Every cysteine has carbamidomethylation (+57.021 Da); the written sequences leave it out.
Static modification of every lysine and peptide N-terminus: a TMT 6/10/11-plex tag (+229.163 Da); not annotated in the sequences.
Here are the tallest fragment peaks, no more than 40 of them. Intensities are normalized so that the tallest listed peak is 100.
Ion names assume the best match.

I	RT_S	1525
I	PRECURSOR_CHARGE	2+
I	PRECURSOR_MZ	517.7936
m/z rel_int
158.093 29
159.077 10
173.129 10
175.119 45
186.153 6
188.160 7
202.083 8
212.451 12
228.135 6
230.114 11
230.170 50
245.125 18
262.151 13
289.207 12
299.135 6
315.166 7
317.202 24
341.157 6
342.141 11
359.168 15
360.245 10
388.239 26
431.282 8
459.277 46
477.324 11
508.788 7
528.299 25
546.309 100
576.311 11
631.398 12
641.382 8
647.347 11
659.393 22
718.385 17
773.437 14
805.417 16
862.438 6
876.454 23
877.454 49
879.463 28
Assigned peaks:
mz,ion
175.12,y1 +R
262.15,y2 +S
576.31,y5 +SLN
647.35,y6 +A
718.39,y7 +A
317.20,b1 +S
388.24,b2 +A
459.28,b3 +A
546.31,b4 +S
659.39,b5 +L
773.44,b6 +N
158.09,y1-17
245.13,y2-17
359.17,y3-17
528.30,b4-18
641.38,b5-18
289.21,a1
360.25,a2
431.28,a3
631.40,a5
508.79,prec-18(2+)
159.08,internal AS
202.08,internal NS
228.14,internal LN
230.11,internal AAS
315.17,internal SLN
230.17,cleaved tag
Best match: SAASLNSR
Confidence in the match: almost certain
Formula: C39[13C]4H76N13[15N]O15; Calculated mass: 1033.5719 Da; Precursor error: +0.7 ppm; Matched intensity: 75%; Bonds covered: 7 of 7; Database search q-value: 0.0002; Protein: Serine protease 1 (PRSS1, P00760); Position in protein: 115-122; Observed mass: 1033.573 Da; Order not fixed by the main ion series: none

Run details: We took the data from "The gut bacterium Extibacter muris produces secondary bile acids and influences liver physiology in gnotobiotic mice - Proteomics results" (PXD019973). The sample material stems from Mus musculus. Sample details: material: liver. enzyme=trypsin. Instrument = Q Exactive HF.